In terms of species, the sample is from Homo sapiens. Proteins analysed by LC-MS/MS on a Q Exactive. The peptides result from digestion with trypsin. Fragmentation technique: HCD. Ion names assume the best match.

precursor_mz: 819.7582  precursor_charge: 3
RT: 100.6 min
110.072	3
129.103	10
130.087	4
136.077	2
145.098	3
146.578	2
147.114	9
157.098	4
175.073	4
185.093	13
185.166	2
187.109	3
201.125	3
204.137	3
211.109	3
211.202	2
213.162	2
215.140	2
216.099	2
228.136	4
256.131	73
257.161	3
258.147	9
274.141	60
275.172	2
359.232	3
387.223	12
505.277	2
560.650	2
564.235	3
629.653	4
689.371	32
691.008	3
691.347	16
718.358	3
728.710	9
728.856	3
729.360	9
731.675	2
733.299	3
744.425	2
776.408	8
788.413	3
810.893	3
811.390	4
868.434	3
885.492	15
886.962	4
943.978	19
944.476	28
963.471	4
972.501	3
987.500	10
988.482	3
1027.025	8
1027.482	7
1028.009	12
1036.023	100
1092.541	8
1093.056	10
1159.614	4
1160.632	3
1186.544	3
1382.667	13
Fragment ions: 147.114 (y1 +K), 275.172 (y2 +Q), 505.277 (y4 +MV), 689.371 (y6 +PS), 885.492 (y8 +PV), 972.501 (y9 +S), 943.978 (y19^2), 987.500 (y20^2 +S), 1036.023 (y21^2 +P), 1092.541 (y22^2 +L), 728.710 (y22^3), 175.073 (b2 +SS), 274.141 (b3 +V), 387.223 (b4 +L), 129.103 (y1-18), 130.087 (y1-17), 257.161 (y2-18), 258.147 (y2-17), 1027.025 (y21-18^2), 256.131 (b3-18), 691.347 (b15-17^2), 359.232 (a4), 157.098 (int PS-28), 185.093 (int PS), 185.166 (int VL-28), 187.109 (int SV), 213.162 (int VL), 228.136 (int VQ), 944.476 (y19^2 13C)
Assignment: SSVLPSPSGRSAQGSSSPVPSMVQK
Probability: 90%
Mods: none
Molecular formula: C102H173N31O37S
Calculated monoisotopic mass: 2456.2329 Da
Share of listed intensity explained: 77%
Cleavages seen: 11 of 24
Organism: Homo sapiens
Observed mass: 2456.253 Da